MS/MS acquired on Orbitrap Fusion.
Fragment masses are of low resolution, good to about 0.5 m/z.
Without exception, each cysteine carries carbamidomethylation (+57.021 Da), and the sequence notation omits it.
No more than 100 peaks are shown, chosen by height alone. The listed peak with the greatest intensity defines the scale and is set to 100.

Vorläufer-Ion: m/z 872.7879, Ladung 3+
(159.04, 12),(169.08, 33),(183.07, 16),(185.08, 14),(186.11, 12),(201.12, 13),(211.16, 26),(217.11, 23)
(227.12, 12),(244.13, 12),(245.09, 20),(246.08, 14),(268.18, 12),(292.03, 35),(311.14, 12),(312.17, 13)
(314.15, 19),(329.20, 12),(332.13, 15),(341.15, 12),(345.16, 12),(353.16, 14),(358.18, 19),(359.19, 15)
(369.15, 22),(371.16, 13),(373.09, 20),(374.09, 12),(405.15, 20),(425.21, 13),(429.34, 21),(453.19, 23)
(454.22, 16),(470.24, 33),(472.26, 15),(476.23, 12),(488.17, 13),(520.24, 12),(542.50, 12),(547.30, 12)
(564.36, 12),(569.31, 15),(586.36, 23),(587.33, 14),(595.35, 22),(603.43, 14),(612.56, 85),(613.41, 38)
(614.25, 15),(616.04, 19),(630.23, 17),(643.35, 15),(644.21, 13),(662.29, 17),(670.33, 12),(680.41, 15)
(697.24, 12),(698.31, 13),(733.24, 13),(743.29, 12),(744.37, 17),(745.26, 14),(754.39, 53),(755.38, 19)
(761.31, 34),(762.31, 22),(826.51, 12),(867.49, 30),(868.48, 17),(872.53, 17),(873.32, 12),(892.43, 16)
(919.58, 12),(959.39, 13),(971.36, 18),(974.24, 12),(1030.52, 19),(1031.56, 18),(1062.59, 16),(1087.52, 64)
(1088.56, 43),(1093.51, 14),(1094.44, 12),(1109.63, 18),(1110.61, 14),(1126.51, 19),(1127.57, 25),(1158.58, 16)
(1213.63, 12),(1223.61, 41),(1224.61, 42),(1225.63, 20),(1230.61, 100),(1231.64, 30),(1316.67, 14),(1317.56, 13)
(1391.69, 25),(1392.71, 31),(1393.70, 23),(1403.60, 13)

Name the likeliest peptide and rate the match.
  MCLAADVPLIESGTAGYLGQVTTIK[+8.0142] [99%]

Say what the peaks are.
268.18 y(2), 292.03 b(2), 369.15 y(3), 405.15 b(3), 453.19 y(4)-NH3, 470.24 y(4), 476.23 b(4), 569.31 y(5), 630.23 y(12)(2+), 662.29 b(6), 697.24 y(6), 733.24 a(7), 743.29 b(7)-H2O, 754.39 y(7), 755.38 y(7) isotope, 761.31 b(7), 867.49 y(8), 868.48 y(8) isotope, 971.36 b(9), 1030.52 y(9), 1087.52 y(10), 1088.56 y(10) isotope, 1158.58 y(11), 1213.63 b(11), 1316.67 y(13), 1317.56 y(13) isotope

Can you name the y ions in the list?
y2, y3, y4, y5, y6, y7, y8, y9, y10, y11, y12 and y13.

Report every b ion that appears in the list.
b2, b3, b4, b6, b7, b9 and b11.

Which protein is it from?
SUMO-activating enzyme subunit 2 (UBA2, Q9UBT2), residues 128 to 152.